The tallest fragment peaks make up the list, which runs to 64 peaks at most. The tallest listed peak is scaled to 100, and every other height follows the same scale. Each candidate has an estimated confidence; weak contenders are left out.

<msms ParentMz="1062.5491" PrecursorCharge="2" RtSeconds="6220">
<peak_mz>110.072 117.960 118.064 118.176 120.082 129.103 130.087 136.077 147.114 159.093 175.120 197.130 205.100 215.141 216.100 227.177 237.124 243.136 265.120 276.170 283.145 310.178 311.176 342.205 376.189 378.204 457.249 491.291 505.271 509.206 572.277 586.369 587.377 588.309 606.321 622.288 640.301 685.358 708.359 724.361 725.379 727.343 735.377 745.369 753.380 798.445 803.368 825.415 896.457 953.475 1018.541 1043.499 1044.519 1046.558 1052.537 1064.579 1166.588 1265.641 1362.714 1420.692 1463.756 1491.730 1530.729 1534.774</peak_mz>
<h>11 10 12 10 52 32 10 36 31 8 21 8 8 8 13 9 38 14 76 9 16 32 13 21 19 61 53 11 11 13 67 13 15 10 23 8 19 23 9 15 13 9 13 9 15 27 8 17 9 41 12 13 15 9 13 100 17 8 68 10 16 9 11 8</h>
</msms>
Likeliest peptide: GLFGTNATPVNVGATGGTGSAFK (confidence 0.99)
Molecular formula: C93H146N26O31
Protein match: Altered inheritance of mitochondria protein 19, mitochondrial (CAALFM_CR06820WA, A0A1D8PTC9)
Organism: Candida albicans
Neutral mass: 2123.084 Da
Order not fixed by the main ion series: G1-N6, G16-F22
Matched peaks: y1 = 147.114, y8 = 724.361, y9 = 825.415, y10 = 896.457, y11 = 953.475, y12 = 1052.537, y13 = 1166.588, y14 = 1265.641, y15 = 1362.714, y16 = 1463.756, y17 = 1534.774, y1-H2O = 129.103, y1-NH3 = 130.087, b6-H2O = 572.277, b8-NH3 = 745.369, internal TGG = 216.100, internal PVN = 311.176, Imm-F = 120.082

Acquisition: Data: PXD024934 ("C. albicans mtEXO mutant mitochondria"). The sample comes from Candida albicans. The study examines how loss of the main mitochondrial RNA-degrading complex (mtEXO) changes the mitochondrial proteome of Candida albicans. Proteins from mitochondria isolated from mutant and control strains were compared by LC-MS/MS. Conditions of this sample: material: isolated mitochondria; extract: FASP trypsin digest. Peptides were generated by digestion with trypsin. Recorded with HCD fragmentation (instrument: LTQ Orbitrap Elite).